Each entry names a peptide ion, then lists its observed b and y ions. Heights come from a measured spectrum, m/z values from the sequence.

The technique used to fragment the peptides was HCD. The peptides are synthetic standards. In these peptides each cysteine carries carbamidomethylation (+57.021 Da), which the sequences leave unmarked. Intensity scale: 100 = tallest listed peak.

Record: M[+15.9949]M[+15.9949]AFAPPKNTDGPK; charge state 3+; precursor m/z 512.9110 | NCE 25
147.113   4 (y1); 244.166   4 (y2); 295.078   24 (b2); 301.187   42 (y3); 366.115   7 (b3); 428.730   7 (y8^2+); 453.714   1 (b8^2+); 477.256   99 (y9^2+); 517.262   4 (y5); 584.221   32 (b5)
586.309   80 (y11^2+); 618.773   14 (b11^2+); 621.828   100 (y12^2+); 631.305   24 (y6); 681.273   3 (b6); 695.345   18 (y13^2+); 759.400   9 (y7); 856.452   19 (y8); 953.505   6 (y9); 1024.542   1 (y10)

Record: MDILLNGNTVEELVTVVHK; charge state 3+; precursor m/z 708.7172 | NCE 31
147.113   17 (y1); 247.075   100 (b2); 284.172   38 (y2); 360.159   99 (b3); 383.240   29 (y3); 473.243   29 (b4); 482.309   16 (y4); 576.835   4 (y10^2+); 583.356   54 (y5); 586.327   5 (b5)
682.425   38 (y6); 712.891   4 (y13^2+); 769.912   26 (y14^2+); 795.509   33 (y7); 826.454   20 (y15^2+); 882.996   13 (y16^2+); 924.551   31 (y8); 972.482   5 (b9); 1053.594   83 (y9); 1152.662   34 (y10)
1253.710   18 (y11); 1424.774   11 (y13)

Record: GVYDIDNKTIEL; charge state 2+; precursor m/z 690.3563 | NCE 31
132.102   70 (y1); 157.097   73 (b2); 261.145   30 (y2); 320.160   27 (b3); 374.229   3 (y3); 435.187   67 (b4); 548.271   21 (b5); 603.371   21 (y5); 663.298   9 (b6); 717.414   36 (y6)
777.341   6 (b7); 832.441   76 (y7); 905.436   21 (b8); 945.525   48 (y8); 1006.484   100 (b9); 1060.552   48 (y9); 1119.568   45 (b10); 1223.615   18 (y10); 1248.611   18 (b11)

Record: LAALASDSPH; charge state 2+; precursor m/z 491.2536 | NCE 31
156.077   37 (y1); 185.128   100 (b2); 253.130   65 (y2); 256.166   89 (b3); 340.162   14 (y3); 363.674   3 (y7^2+); 369.250   7 (b4); 399.193   2 (y8^2+); 440.287   2 (b5); 455.188   9 (y4)
542.221   46 (y5); 613.258   90 (y6); 726.342   30 (y7); 797.379   44 (y8); 826.430   3 (b9); 868.416   16 (y9)

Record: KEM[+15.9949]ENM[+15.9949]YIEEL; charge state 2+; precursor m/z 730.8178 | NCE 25
132.102   50 (y1); 261.145   34 (y2); 390.187   32 (y3); 398.154   27 (b6^2+); 405.180   5 (b3); 479.686   35 (b7^2+); 503.271   6 (y4); 534.223   6 (b4); 536.228   45 (b8^2+); 600.749   49 (b9^2+)
648.266   6 (b5); 665.271   39 (b10^2+); 666.334   4 (y5); 795.301   38 (b6); 958.365   74 (b7); 1071.448   100 (b8); 1200.491   70 (b9); 1329.534   8 (b10)

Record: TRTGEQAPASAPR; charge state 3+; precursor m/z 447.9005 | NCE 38
175.119   34 (y1); 258.156   7 (b2); 272.172   12 (y2); 273.138   4 (b5^2+); 299.669   22 (y6^2+); 337.167   3 (b6^2+); 343.209   6 (y3); 399.217   9 (y8^2+); 416.225   10 (b4); 430.241   51 (y4)
501.278   61 (y5); 545.268   51 (b5); 598.331   100 (y6); 669.368   6 (y7); 673.326   47 (b6); 744.363   16 (b7)

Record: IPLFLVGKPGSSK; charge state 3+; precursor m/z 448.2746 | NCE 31
147.113   6 (y1); 211.144   69 (b2); 234.145   4 (y2); 238.129   30 (y5^2+); 302.177   1 (y6^2+); 321.177   3 (y3); 324.228   3 (b3); 330.687   4 (y7^2+); 378.198   8 (y4); 380.222   17 (y8^2+)
436.764   22 (y9^2+); 471.297   41 (b4); 475.251   100 (y5); 510.298   52 (y10^2+); 566.840   29 (y11^2+); 584.381   2 (b5); 603.346   7 (y6); 615.366   50 (y12^2+); 660.367   59 (y7); 759.436   49 (y8)
872.520   27 (y9); 1019.588   21 (y10); 1132.672   3 (y11)

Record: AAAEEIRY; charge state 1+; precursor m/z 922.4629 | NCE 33
143.081   10 (b2); 214.119   18 (b3); 338.182   15 (y2); 343.161   33 (b4); 451.266   100 (y3); 472.204   66 (b5); 580.309   35 (y4); 585.288   17 (b6); 741.389   44 (b7)

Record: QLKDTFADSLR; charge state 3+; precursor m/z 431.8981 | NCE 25
175.119   9 (y1); 242.150   2 (b2); 281.153   6 (y5^2+); 288.203   5 (y2); 354.687   3 (y6^2+); 367.198   3 (b6^2+); 375.235   42 (y3); 490.262   100 (y4); 526.772   6 (y9^2+); 561.299   93 (y5)
583.314   6 (y10^2+); 586.320   10 (b5); 708.367   6 (y6); 733.388   8 (b6); 924.442   1 (y8)